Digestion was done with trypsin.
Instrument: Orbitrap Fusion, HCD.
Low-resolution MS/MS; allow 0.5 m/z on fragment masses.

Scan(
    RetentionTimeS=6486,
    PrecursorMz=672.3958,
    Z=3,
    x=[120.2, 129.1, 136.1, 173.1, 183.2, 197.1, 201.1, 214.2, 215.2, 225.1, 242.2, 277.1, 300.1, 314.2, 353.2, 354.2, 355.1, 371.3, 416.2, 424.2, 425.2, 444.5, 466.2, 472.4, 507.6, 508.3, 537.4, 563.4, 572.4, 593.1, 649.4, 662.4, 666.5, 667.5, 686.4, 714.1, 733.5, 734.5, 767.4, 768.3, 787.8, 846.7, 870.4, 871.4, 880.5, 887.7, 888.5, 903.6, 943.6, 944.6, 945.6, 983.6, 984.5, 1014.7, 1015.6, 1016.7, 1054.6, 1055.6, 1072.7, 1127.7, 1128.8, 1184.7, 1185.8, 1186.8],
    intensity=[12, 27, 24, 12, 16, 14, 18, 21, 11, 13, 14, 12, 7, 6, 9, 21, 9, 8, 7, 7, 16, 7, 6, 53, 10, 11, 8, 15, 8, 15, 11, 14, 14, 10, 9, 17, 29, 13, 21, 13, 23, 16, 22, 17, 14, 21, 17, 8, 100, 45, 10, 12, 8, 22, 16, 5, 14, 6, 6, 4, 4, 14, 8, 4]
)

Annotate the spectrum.
563.4 [y4], 662.4 [y5 +V], 733.5 [y6 +A], 846.7 [y7 +I], 943.6 [y8 +P], 472.4 [y8(2+)], 1014.7 [y9 +A], 508.3 [y9(2+)], 1127.7 [y10 +L], 1184.7 [y11 +G], 593.1 [y11(2+)], 649.4 [y12(2+) +L], 714.1 [y13(2+) +E], 787.8 [y14(2+) +F], 887.7 [y16(2+) +EA], 242.2 [b2 +QL], 371.3 [b3 +E], 888.5 [b8], 1072.7 [b10 +LA], 129.1 [y1-H2O], 225.1 [b2-NH3], 353.2 [b3-H2O], 354.2 [b3-NH3], 424.2 [b4-H2O], 425.2 [b4-NH3], 572.4 [b5-NH3], 870.4 [b8-H2O], 983.6 [b9-H2O], 1054.6 [b10-H2O], 214.2 [a2], 666.5 [p-H2O(3+)], 120.2 [imm(F)], 734.5 [y6 13C], 944.6 [y8 13C], 984.5 [b9-H2O 13C], 1015.6 [y9 13C], 1185.8 [y11 13C]

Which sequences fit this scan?
QLEAFELGLAPIAVFLRK
Est. probability: 99%
Close rivals: nothing close